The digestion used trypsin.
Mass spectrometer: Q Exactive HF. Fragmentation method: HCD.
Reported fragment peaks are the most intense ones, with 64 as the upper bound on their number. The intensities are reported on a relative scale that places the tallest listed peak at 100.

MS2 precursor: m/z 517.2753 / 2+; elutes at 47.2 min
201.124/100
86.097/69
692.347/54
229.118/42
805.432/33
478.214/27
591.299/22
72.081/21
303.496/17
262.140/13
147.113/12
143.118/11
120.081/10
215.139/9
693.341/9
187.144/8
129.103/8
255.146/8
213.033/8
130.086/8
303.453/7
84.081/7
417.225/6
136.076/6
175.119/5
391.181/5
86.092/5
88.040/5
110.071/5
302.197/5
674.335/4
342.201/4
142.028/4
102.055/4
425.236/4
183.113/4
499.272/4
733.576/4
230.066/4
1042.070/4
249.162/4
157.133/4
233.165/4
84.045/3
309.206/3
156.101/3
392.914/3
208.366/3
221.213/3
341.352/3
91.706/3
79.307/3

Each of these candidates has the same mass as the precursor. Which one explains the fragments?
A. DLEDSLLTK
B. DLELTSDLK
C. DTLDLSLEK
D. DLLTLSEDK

D, i.e. DLLTLSEDK. Matched b and y ion counts: 3 for A, 3 for B, 1 for C and 9 for D.

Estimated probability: 0.99
Identified fragments:
ion	m/z
y1	147.113
y2	262.140
y3	391.181
y4	478.214
y5	591.299
y6	692.347
y7	805.432
b2	229.118
b3	342.201
y1-H2O	129.103
y1-NH3	130.086
y6-H2O	674.335
b4-H2O	425.236
a1	88.040
a2	201.124
int(LT-CO)	187.144
int(LT)	215.139
imm E-H2O	84.045
imm K-NH3	84.081
imm L/I	86.097
imm E	102.055